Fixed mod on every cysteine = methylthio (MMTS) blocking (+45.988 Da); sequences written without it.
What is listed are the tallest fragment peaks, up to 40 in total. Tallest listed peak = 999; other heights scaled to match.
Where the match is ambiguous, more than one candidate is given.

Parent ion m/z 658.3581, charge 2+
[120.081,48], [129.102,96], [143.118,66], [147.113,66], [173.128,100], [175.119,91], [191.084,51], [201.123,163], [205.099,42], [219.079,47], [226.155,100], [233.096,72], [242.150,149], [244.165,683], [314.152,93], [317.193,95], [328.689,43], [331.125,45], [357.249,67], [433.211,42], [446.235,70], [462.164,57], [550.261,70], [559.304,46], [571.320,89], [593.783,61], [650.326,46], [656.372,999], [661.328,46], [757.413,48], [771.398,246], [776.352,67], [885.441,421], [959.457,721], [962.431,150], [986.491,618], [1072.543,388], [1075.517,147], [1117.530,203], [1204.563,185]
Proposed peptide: RDSVLWSDIPK
Estimated confidence: 99%
Alternatives: none in contention
Modifications: none
Formula: C59H94N16O18
Calculated mass: 1314.6932 Da
Mass error: +6.4 ppm
Cleavages seen: 5 of 10
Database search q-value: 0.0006
Protein's organism: Rattus norvegicus
Stretches of unproven order: R1-L5, S7-D8
Peak identities: 959.457 = b8+; 244.165 = y2+; 1072.543 = b9+; 226.155 = y2-H2O+; 129.102 = y1-H2O+; 571.320 = b5+; 357.249 = y3+; 147.113 = y1+; 559.304 = y5+
Probably co-isolated: LSMTNDPLEAAR, charge 2, m/z 659.33; its peaks: 175.119 = y1+; 201.123 = b2+; 317.193 = y3+; 433.211 = b4+; 446.235 = y4+; 656.372 = y6+; 771.398 = y7+; 885.441 = y8+; 986.491 = y9+; 1117.530 = y10+; 1204.563 = y11+

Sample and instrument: Sample: Rattus norvegicus. The sample: strain: BXH6 recombinant inbred; material: liver; genotype: wild type. Digested with trypsin. Spectra from Orbitrap Exploris 480, fragmentation method HCD.